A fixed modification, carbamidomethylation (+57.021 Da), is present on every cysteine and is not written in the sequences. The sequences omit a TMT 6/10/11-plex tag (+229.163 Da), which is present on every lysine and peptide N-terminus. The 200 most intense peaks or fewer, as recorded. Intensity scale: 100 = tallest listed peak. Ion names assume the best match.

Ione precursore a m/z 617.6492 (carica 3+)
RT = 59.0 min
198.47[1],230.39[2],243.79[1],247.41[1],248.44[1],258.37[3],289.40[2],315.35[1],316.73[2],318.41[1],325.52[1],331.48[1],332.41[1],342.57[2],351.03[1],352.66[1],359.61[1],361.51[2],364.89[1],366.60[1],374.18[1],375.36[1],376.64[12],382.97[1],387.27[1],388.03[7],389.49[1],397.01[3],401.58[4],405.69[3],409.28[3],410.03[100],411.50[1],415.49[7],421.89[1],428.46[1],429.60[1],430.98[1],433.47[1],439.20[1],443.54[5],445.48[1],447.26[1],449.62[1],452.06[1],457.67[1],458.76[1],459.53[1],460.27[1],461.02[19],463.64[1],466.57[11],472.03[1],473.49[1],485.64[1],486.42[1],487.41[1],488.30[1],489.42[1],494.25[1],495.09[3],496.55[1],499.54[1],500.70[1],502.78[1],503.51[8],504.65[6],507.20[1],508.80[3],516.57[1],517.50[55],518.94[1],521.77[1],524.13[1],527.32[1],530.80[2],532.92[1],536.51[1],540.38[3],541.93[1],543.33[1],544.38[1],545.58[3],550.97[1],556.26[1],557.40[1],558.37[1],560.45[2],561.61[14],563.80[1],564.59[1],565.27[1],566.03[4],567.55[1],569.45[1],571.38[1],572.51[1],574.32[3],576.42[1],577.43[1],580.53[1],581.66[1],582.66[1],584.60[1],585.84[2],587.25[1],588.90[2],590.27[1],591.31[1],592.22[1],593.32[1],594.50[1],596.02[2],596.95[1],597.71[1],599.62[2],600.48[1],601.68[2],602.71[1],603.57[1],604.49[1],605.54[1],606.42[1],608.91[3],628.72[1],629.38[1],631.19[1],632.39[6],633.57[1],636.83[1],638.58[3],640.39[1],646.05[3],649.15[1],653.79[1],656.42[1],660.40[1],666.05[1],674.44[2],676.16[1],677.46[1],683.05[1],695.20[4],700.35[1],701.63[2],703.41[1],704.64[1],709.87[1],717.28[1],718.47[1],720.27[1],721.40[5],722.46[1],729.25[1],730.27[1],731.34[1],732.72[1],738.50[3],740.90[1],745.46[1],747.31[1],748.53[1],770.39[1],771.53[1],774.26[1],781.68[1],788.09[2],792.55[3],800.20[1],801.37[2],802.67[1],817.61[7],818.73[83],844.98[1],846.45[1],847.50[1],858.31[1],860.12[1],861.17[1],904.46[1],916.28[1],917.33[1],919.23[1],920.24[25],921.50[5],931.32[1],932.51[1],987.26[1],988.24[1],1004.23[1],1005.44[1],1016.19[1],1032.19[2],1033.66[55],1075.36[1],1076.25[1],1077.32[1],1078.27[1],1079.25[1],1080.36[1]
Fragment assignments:
y1: 376.64
y3: 561.61
y4 2+: 361.51
y5: 818.73
y5 2+: 410.03
y6 2+: 466.57
b2: 545.58
b3: 632.39
b4: 792.55
b5 2+: 461.02
b6: 1033.66
b7 2+: 566.03
b9 2+: 674.44
a2 or b6 2+: 517.50
b3 isotope: 633.57
ID: EWSCQLPCGQK (confidence 99%)
PTMs: only the fixed ones
Molecular formula: C74[13C]8H129N19[15N]2O23S2
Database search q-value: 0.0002
Protein match: NF-X1-type zinc finger protein NFXL1 (NFXL1, Q6ZNB6)
Species: Homo sapiens
Residues whose order the peaks leave open: E1-W2

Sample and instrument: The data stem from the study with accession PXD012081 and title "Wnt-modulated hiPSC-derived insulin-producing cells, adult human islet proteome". The material is from Homo sapiens. Sample conditions: run type: fraction series; material: hiPSC-derived pancreatic endocrine cells and adult pancreatic islets (mixed in TMT pool); extract: basic pH reversed-phase peptide fraction. Peptides were generated by digestion with trypsin. Instrument: Orbitrap Fusion, CID. Fragment tolerance: 0.5 m/z.